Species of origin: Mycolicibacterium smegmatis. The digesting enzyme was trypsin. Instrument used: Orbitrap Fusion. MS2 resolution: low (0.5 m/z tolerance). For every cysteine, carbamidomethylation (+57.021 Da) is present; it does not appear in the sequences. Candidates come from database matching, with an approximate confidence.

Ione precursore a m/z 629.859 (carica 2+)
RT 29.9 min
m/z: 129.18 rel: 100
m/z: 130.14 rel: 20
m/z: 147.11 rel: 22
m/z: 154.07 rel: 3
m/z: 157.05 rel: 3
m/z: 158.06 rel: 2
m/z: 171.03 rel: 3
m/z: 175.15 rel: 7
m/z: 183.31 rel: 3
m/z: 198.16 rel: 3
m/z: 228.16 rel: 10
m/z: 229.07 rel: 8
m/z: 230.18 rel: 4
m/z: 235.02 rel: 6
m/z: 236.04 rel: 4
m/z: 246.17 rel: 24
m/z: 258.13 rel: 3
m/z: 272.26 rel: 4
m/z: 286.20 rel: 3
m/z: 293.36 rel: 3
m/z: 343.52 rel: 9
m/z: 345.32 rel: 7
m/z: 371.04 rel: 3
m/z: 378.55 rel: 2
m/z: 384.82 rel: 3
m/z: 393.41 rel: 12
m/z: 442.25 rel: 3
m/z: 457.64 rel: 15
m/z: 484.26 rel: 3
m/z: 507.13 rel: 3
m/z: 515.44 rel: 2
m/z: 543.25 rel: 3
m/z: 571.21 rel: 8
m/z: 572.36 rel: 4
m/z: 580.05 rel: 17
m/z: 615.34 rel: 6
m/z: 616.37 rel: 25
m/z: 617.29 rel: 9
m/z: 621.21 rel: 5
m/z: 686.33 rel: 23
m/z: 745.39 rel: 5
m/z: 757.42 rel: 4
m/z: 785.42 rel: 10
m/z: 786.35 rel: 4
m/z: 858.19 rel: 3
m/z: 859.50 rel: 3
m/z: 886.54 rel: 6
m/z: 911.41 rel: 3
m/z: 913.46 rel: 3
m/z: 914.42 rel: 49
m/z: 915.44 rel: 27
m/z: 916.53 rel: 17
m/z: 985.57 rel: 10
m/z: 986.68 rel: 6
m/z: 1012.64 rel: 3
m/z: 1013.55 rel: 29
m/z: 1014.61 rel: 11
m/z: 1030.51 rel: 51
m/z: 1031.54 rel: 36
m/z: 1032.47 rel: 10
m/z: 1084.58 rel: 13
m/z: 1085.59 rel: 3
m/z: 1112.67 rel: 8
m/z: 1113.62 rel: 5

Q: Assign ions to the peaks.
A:
y1 +K	147.11
y2 +V	246.17
y3 +V	345.32
b6	615.34
b7 +A	686.33
b8 +V	785.42
b8 2+	393.41
b9 +E	914.42
b9 2+	457.64
b10 +V	1013.55
b11 +V	1112.67
y2-H2O	228.16
a1	129.18
a8	757.42
a9	886.54
a10	985.57
y11-H2O or a11	1084.58
b8 M+1	786.35
b9 M+1	915.44
b10 M+1	1014.61
b11 M+1	1113.62

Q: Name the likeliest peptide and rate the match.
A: RNSLSGAVEVVK (very high)

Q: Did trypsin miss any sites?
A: 1 altogether: after R1.

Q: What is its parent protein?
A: 2,3,4,5-tetrahydropyridine-2,6-dicarboxylate N-succinyltransferase (dapD, A0R2G5), residues 288 to 299.

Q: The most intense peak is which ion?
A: The peak at m/z 129.18 is a1: the first residue (R), charge 1+, minus CO.